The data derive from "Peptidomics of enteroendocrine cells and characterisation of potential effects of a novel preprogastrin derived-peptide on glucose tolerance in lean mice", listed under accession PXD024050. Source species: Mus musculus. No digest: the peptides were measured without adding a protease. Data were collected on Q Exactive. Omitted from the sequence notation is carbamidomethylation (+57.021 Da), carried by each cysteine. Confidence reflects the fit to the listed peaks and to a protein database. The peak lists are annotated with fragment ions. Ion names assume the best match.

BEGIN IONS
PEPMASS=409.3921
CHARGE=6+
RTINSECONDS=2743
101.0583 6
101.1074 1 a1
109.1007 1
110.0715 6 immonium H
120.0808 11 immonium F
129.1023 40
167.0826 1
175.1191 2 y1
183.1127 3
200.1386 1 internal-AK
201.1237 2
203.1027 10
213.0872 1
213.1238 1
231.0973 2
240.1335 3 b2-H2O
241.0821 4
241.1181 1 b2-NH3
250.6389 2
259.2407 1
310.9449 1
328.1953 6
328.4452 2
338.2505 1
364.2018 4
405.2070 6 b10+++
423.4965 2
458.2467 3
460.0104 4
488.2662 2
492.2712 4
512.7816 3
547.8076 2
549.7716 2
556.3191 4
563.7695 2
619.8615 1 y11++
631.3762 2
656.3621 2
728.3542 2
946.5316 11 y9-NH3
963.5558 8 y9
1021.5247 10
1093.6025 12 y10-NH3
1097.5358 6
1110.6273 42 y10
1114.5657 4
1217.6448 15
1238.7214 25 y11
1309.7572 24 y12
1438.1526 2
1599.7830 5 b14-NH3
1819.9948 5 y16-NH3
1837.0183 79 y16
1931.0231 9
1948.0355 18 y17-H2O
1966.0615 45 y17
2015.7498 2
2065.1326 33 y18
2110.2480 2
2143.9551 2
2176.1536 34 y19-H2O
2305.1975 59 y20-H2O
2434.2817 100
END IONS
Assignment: KEEVEFRSHAKFAGPRPRGPR (fairly high)
Modifications: none
Theoretical neutral mass: 2450.3043 Da
Precursor mass error: +1.9 ppm
Share of listed intensity explained: 61%
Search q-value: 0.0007
Protein: Gastric inhibitory polypeptide (Gip, P48756)
Location: 23-43
Species: Mus musculus
Neutral mass: 2450.309 Da
Residues whose order the peaks leave open: K1-E3, F6-H9, A13-P20